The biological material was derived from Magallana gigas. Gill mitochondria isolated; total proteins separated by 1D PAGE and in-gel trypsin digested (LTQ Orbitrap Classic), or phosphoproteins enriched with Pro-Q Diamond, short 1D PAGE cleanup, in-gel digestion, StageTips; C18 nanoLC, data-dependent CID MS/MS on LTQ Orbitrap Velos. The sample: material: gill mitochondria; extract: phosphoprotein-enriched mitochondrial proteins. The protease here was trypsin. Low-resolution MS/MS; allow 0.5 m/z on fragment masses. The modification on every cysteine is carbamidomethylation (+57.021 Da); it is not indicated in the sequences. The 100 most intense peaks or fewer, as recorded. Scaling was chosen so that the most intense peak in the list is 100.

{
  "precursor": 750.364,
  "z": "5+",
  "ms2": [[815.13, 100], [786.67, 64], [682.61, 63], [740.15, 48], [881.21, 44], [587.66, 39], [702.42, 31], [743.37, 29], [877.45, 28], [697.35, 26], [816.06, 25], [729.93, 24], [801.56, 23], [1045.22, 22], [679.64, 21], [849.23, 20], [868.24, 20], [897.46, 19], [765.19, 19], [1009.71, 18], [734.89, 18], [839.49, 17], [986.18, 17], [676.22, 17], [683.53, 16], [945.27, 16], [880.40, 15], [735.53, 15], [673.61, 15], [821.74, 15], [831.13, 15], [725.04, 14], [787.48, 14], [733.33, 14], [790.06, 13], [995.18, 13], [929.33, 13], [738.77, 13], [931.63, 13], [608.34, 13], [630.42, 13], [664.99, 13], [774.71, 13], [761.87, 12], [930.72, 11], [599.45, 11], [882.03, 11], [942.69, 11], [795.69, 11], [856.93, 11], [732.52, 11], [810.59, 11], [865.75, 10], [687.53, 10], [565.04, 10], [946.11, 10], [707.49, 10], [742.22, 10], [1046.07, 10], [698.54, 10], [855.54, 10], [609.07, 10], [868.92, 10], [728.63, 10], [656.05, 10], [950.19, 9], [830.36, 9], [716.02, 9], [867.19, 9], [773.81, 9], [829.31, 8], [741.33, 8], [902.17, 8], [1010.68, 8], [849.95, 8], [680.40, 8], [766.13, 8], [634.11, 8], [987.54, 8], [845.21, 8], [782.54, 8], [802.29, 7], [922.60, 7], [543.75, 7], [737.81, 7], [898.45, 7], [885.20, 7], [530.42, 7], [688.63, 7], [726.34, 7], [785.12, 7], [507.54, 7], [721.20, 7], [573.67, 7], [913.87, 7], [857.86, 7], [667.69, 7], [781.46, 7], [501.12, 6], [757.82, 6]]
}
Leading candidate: ELLHIVGCHSSIEAIAEEMGAHPATSIEETGFRR [0.90]
PTMs: only the fixed ones | Explained intensity: 19% | Protein: glycine dehydrogenase (aminomethyl-transferring) (CGI_10021361, K1RG52)
Matched peaks: 682.61 y12++, 786.67 y14++, 815.13 y15++, 1009.71 y18++, 1045.22 y19++, 922.60 b8, 530.42 b9++, 930.72 b17++